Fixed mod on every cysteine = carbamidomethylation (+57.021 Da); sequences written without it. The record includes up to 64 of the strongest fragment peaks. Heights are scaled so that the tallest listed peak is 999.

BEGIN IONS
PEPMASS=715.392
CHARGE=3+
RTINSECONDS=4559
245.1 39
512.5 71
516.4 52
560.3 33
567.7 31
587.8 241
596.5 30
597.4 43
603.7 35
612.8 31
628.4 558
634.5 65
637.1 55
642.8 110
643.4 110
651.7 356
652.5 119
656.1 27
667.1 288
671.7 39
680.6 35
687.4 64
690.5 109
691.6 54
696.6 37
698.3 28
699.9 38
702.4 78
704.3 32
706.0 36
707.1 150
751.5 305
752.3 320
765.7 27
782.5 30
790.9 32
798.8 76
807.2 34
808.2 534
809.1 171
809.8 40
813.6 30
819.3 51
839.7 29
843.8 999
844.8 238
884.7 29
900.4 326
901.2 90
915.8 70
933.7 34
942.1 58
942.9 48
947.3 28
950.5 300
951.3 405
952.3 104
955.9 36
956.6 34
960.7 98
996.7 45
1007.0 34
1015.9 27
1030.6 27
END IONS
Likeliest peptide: FPTLALAEQPTREPSAFLR, highly likely
PTMs: none
Formula: C98H154N26O28
Monoisotopic mass: 2143.1426 Da
Matched intensity: 47%
Bond coverage: 8 of 18
From protein: Cytochrome P450/ferredoxin (GGE66_006430, A0A7X0DW87)
Organism: Rhizobium leguminosarum
Measured neutral mass: 2143.154 Da
Order not shown by the fragments: F1-P2, A7-E8, P10-E13, P14-R19
Peak identities: b2 at 245.1 | y10++ at 587.8 | y11-H2O++ or y11-NH3++ at 642.8 | b6 at 643.4 | y11++ at 651.7 | y6 at 690.5 | y6 iso1 at 691.6 | y12-H2O++ at 707.1 | y13++ at 751.5 | y14++ at 808.2 | y15++ at 843.8 | y16++ at 900.4 | y17++ at 950.5

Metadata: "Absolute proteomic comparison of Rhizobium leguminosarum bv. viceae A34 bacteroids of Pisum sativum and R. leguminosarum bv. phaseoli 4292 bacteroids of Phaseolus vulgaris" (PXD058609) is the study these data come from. Bacteroids purified from nodules, proteins acetone-precipitated, reduced, alkylated, digested with trypsin/Lys-C, spiked with Hi3 Phos B standard; nanoACQUITY UPLC 100 min gradient, LTQ-Orbitrap. Sample details: material: root nodule bacteroids. The protease used was trypsin. These are CID spectra acquired on LTQ Orbitrap. Fragments were measured at unit resolution, so match them within 0.5 m/z.